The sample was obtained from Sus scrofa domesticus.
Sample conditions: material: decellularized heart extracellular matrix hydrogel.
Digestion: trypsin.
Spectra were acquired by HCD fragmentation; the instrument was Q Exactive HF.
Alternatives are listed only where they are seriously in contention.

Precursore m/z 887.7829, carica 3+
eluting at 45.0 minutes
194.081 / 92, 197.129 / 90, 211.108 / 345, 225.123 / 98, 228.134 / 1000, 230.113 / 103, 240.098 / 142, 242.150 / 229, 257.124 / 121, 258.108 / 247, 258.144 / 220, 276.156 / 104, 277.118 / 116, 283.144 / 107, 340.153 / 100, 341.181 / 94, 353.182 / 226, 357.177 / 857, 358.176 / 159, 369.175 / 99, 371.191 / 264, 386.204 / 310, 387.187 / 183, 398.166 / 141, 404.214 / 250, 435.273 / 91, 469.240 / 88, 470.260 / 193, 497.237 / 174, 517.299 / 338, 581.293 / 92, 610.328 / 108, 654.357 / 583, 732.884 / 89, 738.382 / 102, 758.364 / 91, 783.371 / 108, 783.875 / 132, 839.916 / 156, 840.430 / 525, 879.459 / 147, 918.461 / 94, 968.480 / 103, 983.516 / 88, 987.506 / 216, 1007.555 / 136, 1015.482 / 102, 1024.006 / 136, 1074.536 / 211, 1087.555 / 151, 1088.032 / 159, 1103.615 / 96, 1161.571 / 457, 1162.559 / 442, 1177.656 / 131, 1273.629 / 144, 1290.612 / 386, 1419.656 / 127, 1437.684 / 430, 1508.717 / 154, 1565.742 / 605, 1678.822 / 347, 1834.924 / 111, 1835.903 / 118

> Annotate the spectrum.
y2 = 276.16; y3 = 404.21; y4 = 517.30; y5 = 654.36; y6 = 840.43; y7 = 987.51; y8 = 1074.54; y9 = 1161.57; y9^2 = 581.29; y10 = 1290.61; y11 = 1437.68; y12 = 1508.72; y13 = 1565.74; y13^2 = 783.37; y14 = 1678.82; y14^2 = 839.92; y16 = 1834.92; y17^2 = 968.48; b2 = 228.13; b3 = 357.18; b4 = 470.26; b9 = 983.52; y2-18 = 258.14; y3-18 = 386.20; y3-17 = 387.19; y18-17^2 = 1024.01; y19-17^2 = 1088.03; b2-17 = 211.11; b3-17 = 340.15; int QT = 230.11; int QE-18 = 240.10; int LQ = 242.15; int QQ = 257.12; int QE = 258.11; int FE = 277.12; int QEL-18 = 353.18; int QEL = 371.19; y13^2 iso1 = 783.88

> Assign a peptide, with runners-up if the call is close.
VQELQQTGVLGAFESSFWHIQEK
Posterior probability: 0.99

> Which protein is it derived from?
Laminin subunit beta-2 (LAMB2, A0A8D0Q8X1), residues 1303 to 1325; number of other genes with the same peptide: 17.

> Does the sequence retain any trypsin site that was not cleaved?
Missed sites: 0.

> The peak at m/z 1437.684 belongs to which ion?
The signal at m/z 1437.684 corresponds to y11, namely the last 11 residues (FESSFWHIQEK), charge 1+.

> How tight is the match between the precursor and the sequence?
Compared with the calculated m/z (887.7818), the error amounts to +1.3 ppm.